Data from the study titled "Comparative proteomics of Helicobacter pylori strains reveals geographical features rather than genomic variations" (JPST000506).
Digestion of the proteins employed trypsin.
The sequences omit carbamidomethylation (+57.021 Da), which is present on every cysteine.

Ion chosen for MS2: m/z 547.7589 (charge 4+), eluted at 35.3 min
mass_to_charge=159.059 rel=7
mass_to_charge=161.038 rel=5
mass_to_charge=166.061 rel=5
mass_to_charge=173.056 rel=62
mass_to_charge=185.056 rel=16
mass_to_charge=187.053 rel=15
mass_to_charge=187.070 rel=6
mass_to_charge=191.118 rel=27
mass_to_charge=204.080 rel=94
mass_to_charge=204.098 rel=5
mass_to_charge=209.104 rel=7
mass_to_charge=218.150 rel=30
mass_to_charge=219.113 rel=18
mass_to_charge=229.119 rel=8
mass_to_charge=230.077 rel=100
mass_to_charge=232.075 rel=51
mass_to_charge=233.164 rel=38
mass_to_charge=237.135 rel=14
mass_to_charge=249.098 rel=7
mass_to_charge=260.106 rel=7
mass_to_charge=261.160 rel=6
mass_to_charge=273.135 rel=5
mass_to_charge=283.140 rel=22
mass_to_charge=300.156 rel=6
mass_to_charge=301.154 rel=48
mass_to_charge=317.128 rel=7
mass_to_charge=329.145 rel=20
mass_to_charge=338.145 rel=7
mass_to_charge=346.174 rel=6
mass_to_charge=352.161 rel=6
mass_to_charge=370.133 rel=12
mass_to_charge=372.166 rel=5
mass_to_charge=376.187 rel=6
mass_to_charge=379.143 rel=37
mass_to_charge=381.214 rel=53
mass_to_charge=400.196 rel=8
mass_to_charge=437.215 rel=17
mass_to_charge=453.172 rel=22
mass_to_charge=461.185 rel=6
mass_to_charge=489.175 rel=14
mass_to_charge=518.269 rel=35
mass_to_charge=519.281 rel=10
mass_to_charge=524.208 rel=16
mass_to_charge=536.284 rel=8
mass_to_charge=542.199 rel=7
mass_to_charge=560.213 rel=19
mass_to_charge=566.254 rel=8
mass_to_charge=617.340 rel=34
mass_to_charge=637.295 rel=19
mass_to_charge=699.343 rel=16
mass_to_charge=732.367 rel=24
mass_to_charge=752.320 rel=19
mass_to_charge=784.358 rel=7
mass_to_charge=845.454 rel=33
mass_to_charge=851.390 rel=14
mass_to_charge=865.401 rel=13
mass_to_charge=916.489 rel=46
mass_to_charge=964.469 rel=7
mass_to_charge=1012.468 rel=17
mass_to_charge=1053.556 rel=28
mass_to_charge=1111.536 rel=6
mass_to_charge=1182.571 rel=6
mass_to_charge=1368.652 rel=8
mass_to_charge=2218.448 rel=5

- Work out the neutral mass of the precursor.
  Take the m/z, subtract 1.00728, multiply what remains by 4, and you get 2187.006 Da.

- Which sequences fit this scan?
  N[+0.9840]GGVCAFIDAEHALDVHYAK
Chance of being right: 98%

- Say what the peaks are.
  218.150 y2
381.214 y3
518.269 y4
617.340 y5
732.367 y6
845.454 y7
916.489 y8
1053.556 y9
1368.652 y12
173.056 b2
230.077 b3
329.145 b4
489.175 b5
560.213 b6
542.199 b6-H2O
187.070 internal-DA
191.118 internal-AF-CO
204.080 internal-CA-CO
209.104 internal-HA
219.113 internal-AF
229.119 internal-ID
232.075 internal-CA
233.164 internal-FI-CO
237.135 internal-VH
260.106 internal-VC
261.160 internal-FI
300.156 internal-IDA
317.128 internal-GVC
338.145 internal-AEH
352.161 internal-DVH
372.166 internal-HYA
376.187 internal-FID
379.143 internal-CAF
400.196 internal-VHY
437.215 internal-HALD
453.172 internal-DAEH